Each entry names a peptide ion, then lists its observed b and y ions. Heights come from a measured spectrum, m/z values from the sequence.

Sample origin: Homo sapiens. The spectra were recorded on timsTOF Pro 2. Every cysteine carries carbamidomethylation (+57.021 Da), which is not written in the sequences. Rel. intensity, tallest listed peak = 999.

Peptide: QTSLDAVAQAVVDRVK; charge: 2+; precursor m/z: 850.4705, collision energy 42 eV
230.114 = 565 <b2>
317.146 = 465 <b3>
402.282 = 519 <y3>
517.309 = 666 <y4>
545.257 = 775 <b5>
616.294 = 619 <b6>
616.378 = 325 <y5>
715.362 = 875 <b7>
715.446 = 387 <y6>
786.399 = 697 <b8>
786.483 = 287 <y7>
914.542 = 248 <y8>
985.495 = 85 <b10>
985.579 = 999 <y9>
1084.563 = 813 <b11>
1084.647 = 472 <y10>
1155.684 = 689 <y11>
1183.632 = 70 <b12>
1270.711 = 426 <y12>
1298.659 = 527 <b13>
1383.795 = 457 <y13>

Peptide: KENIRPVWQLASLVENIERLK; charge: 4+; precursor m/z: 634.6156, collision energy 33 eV
416.298 = 657 <y3>
451.259 = 685 <y7++>
500.793 = 799 <y8++>
545.341 = 542 <y4>
576.320 = 885 <b9++>
600.851 = 999 <y10++>
632.862 = 628 <b10++>
636.370 = 906 <y11++>
658.425 = 500 <y5>
668.380 = 814 <b11++>
692.912 = 970 <y12++>
711.896 = 692 <b12++>
756.941 = 635 <y13++>
768.438 = 928 <b13++>
772.468 = 771 <y6>
837.494 = 799 <b7>
901.510 = 585 <y7>
1000.579 = 599 <y8>
1023.573 = 400 <b8>
1113.663 = 492 <y9>
1264.716 = 507 <b10>

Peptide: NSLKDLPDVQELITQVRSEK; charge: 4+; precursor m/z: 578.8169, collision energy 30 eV
373.711 = 496 <y6++>
424.235 = 999 <y7++>
442.230 = 378 <b8++>
443.261 = 350 <b4>
480.777 = 362 <y8++>
491.764 = 460 <b9++>
519.289 = 319 <y4>
537.319 = 944 <y9++>
555.793 = 653 <b10++>
558.288 = 354 <b5>
601.841 = 433 <y10++>
618.357 = 425 <y5>
620.314 = 472 <b11++>
665.870 = 712 <y11++>
671.372 = 574 <b6>
715.404 = 963 <y12++>
733.398 = 397 <b13++>
746.416 = 326 <y6>
768.425 = 417 <b7>
772.918 = 452 <y13++>
821.444 = 315 <y14++>
847.463 = 385 <y7>
877.986 = 389 <y15++>
883.452 = 732 <b8>
935.499 = 220 <y16++>
960.547 = 326 <y8>
982.520 = 244 <b9>
999.547 = 197 <y17++>
1073.631 = 653 <y9>
1202.674 = 287 <y10>
1330.733 = 177 <y11>

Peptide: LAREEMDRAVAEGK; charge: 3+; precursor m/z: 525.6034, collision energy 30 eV
404.214 = 227 <y4>
574.320 = 340 <y6>
599.315 = 230 <b5>
621.817 = 306 <b11++>
686.338 = 999 <b12++>
714.849 = 311 <b13++>
845.382 = 174 <b7>